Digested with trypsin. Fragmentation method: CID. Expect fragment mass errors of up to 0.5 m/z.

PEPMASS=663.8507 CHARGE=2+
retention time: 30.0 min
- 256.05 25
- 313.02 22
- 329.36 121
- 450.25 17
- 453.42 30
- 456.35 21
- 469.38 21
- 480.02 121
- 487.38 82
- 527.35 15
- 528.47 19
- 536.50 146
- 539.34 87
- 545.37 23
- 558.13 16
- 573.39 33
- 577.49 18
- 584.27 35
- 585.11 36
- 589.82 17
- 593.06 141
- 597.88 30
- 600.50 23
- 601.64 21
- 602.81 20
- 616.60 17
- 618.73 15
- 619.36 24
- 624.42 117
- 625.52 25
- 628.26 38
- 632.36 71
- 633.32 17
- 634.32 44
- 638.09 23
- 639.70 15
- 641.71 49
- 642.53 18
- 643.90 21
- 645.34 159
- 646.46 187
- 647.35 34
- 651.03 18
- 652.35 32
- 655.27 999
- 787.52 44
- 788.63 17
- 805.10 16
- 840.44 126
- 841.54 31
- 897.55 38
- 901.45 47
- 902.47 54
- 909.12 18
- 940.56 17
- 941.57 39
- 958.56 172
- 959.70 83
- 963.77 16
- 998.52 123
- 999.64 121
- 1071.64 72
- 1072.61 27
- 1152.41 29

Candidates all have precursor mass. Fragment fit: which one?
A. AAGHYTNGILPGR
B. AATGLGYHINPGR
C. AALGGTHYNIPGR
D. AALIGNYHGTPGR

AALIGNYHGTPGR, labeled D. Count the b and y ions that match: 6 for A, 6 for B, 9 for C and 17 for D.

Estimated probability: 0.99
Explained peaks:
  329.36 y3
  469.38 y5-H2O
  480.02 y9++
  487.38 y5
  536.50 y10++
  539.34 b11-H2O++
  593.06 y11++
  624.42 y6
  625.52 y6 isotope
  655.27 precursor-H2O++
  787.52 y7
  788.63 y7 isotope
  840.44 b8
  841.54 b8 isotope
  897.55 b9
  901.45 y8
  940.56 y9-H2O
  941.57 y9-NH3
  958.56 y9
  959.70 y9 isotope
  998.52 b10
  1071.64 y10
  1072.61 y10 isotope